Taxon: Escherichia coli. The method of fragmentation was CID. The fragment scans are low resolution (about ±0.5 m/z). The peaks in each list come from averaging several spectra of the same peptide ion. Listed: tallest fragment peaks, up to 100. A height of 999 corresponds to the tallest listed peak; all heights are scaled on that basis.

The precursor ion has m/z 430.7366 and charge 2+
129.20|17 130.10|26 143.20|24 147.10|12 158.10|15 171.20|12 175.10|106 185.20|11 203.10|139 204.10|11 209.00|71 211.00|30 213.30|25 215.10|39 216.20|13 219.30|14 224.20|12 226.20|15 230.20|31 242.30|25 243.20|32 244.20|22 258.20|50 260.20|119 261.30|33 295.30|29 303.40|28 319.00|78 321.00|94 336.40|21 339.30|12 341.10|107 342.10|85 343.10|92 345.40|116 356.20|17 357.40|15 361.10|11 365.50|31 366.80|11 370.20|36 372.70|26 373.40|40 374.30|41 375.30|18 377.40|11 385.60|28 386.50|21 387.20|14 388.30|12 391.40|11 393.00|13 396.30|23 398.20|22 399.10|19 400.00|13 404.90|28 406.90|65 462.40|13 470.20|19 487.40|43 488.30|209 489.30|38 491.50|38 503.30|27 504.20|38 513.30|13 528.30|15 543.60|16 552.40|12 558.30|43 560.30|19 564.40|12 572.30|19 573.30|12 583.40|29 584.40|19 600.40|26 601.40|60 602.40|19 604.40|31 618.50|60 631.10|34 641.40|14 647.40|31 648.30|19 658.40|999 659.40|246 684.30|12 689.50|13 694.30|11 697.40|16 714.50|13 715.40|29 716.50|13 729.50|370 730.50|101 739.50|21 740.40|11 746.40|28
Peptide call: MAGINLNK [0.99]
Theoretical neutral mass: 859.4586 Da; Share of listed intensity explained: 52%; Source protein: Phage shock protein C (pspC, P0AFN2); Position in protein: 1-8
Peak identities: y6 (658.40); y7 (729.50); y6 iso1 (659.40); y4 (488.30); b2 (203.10); b3 (260.20); a2 (175.10); y7 iso1 (730.50); y5 (601.40); b5 (487.40); y3 (374.30); y4 iso1 (489.30); y1-NH3 (130.10); b6 (600.40); y5 iso1 (602.40)